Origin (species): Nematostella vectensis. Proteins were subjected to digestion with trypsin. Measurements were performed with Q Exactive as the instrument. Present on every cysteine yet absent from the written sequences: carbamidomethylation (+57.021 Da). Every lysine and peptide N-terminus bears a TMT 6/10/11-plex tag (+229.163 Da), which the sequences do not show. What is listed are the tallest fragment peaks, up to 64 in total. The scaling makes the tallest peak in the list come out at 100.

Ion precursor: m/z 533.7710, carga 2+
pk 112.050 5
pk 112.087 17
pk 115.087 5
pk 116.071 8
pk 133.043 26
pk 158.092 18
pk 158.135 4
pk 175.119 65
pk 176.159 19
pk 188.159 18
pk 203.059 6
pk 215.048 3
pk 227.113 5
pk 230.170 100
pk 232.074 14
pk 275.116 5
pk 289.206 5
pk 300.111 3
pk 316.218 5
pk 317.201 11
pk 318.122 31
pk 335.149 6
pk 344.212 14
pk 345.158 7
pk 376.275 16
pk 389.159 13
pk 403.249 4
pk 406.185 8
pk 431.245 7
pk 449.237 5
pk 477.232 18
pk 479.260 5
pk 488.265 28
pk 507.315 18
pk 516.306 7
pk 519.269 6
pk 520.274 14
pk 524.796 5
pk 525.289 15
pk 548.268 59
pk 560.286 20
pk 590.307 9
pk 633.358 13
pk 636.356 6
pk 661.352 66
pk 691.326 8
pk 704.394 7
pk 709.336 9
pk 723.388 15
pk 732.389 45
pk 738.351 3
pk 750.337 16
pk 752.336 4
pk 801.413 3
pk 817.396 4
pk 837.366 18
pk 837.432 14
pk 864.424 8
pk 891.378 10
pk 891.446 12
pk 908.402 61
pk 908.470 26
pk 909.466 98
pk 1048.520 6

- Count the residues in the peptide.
  7 residues.

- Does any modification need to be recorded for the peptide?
  Modifications to report: none.

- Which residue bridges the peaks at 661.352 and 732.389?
  The two peaks differ by 71.037; this matches alanine (A), residue mass 71.037.

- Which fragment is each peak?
  175.119 = y1, 335.149 = y2, 406.185 = y3, 519.269 = y4, 590.307 = y5, 750.337 = y6, 317.201 = b1, 477.232 = b2, 548.268 = b3, 661.352 = b4, 732.389 = b5, 158.092 = y1-NH3, 318.122 = y2-NH3, 389.159 = y3-NH3, 289.206 = a1, 449.237 = a2, 520.274 = a3, 633.358 = a4, 704.394 = a5, 345.158 = internal-CAL, 112.087 = immonium R-NH3, 133.043 = immonium C(cam), 230.170 = intact tag

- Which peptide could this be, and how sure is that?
  SCALACR
Reliability: 99%